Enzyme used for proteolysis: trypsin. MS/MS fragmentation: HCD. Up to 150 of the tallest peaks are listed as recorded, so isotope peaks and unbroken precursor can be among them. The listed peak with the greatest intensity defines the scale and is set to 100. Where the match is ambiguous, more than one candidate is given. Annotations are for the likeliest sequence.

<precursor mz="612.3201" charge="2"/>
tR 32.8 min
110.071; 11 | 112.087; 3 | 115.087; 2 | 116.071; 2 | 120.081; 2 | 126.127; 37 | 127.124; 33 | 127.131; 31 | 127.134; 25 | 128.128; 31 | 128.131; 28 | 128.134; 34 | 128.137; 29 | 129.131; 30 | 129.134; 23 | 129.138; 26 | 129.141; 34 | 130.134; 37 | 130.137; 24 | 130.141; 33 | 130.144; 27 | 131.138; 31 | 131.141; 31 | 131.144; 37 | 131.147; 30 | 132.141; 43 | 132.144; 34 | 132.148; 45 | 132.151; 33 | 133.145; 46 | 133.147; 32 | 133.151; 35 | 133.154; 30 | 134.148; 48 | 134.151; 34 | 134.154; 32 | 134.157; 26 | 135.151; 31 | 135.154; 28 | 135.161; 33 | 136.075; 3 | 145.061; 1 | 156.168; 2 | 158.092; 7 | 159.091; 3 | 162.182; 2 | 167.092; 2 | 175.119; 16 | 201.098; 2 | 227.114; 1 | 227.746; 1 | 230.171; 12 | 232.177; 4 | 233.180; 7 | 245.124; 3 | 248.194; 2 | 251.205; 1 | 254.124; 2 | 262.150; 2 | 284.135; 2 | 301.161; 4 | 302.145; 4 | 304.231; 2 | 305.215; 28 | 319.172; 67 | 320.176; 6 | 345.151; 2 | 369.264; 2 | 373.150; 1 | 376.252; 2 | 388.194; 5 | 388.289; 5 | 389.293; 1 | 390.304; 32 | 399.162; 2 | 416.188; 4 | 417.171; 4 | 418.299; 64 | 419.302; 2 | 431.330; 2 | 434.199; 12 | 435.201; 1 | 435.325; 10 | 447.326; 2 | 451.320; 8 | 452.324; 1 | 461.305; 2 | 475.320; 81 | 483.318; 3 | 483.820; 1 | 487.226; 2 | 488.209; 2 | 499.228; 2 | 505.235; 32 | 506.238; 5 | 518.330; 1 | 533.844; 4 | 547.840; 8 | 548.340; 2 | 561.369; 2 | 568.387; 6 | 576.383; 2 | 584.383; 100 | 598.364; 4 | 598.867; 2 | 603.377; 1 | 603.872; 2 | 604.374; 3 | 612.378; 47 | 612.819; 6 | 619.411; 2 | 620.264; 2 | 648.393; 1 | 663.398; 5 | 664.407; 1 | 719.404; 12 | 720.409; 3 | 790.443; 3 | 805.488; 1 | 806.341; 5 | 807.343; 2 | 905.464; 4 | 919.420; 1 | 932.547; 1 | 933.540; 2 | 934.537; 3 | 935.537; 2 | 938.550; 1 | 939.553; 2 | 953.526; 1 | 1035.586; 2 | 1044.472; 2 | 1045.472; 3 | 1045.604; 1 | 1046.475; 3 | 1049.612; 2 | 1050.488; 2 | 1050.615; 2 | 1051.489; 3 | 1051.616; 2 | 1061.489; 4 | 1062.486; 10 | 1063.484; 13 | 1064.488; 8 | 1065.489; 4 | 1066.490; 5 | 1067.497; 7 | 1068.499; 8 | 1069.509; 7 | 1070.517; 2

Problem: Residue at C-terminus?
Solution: R, arginine.

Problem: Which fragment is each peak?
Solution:
175.119	y1 +R
262.150	y2 +S
319.172	y3 +G
434.199	y4 +N[+0.9840]
505.235	y5 +A
620.264	y6 +D
806.341	y7 +W
418.299	b1 +[+304.2071]-I
604.374	b2 +W
719.404	b3 +D
790.443	b4 +A
905.464	b5 +N[+0.9840]
158.092	y1-17
245.124	y2-17
301.161	y3-18
302.145	y3-17
416.188	y4-18
417.171	y4-17
487.226	y5-18
488.209	y5-17
390.304	a1
576.383	a2
373.150	int(WDA)
112.087	imm. R-17
159.091	imm. W
305.215	whole tag
126.127	tag reporter
127.124	tag reporter
127.131	tag reporter
127.134	tag reporter
128.128	tag reporter
128.131	tag reporter
128.134	tag reporter
128.137	tag reporter
129.131	tag reporter
129.134	tag reporter
129.138	tag reporter
129.141	tag reporter
130.134	tag reporter
130.137	tag reporter
130.141	tag reporter
130.144	tag reporter
131.138	tag reporter
131.141	tag reporter
131.144	tag reporter
131.147	tag reporter
132.141	tag reporter
132.144	tag reporter
132.148	tag reporter
132.151	tag reporter
133.145	tag reporter
133.147	tag reporter
133.151	tag reporter
133.154	tag reporter
134.148	tag reporter
134.151	tag reporter
134.154	tag reporter
134.157	tag reporter
135.151	tag reporter
135.154	tag reporter
135.161	tag reporter
320.176	y3 iso1
419.302	b1 iso1
435.201	y4 iso1
506.238	y5 iso1
720.409	b3 iso1
807.343	y7 iso1

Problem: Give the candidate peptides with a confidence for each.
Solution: [+304.2071]-IWDAN[+0.9840]GSR
Est. probability: 0.99